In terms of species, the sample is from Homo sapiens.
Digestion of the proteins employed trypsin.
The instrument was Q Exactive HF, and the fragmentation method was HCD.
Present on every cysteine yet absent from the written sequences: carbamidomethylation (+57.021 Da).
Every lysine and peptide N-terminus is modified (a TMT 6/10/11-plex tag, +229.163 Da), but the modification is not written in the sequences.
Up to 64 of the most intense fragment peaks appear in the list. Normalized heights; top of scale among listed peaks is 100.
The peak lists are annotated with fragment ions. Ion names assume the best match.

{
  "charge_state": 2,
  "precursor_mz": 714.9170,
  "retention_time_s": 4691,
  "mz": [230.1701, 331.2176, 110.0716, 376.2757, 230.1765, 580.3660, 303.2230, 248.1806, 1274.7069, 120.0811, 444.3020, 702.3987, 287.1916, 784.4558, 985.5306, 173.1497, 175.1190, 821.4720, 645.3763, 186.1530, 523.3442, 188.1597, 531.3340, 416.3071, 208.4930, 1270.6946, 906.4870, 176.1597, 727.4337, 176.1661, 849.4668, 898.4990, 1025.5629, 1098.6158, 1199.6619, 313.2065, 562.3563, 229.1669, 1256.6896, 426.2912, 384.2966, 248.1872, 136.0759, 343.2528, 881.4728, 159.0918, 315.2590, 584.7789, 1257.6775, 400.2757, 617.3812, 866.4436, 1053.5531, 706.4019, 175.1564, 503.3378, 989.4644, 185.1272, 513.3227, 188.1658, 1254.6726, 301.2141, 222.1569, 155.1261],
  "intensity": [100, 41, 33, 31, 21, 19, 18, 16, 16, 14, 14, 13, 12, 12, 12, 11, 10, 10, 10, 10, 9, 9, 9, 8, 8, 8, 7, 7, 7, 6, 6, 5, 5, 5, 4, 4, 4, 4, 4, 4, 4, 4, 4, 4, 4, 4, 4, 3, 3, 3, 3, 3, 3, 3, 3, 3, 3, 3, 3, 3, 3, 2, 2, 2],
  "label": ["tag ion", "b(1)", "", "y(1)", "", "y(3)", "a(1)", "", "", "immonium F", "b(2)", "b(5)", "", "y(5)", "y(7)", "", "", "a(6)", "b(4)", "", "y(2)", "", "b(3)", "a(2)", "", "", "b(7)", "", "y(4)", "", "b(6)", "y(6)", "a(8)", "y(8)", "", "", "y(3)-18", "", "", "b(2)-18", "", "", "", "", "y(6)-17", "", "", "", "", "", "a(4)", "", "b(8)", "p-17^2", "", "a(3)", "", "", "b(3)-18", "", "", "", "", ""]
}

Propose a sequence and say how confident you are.
TISNGFGFK
How sure: high
Not ruled out: none

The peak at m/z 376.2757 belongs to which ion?
The peak at m/z 376.2757 comes from y(1), that is, the last residue (K), charge 1+.

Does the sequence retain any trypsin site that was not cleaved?
No site was missed.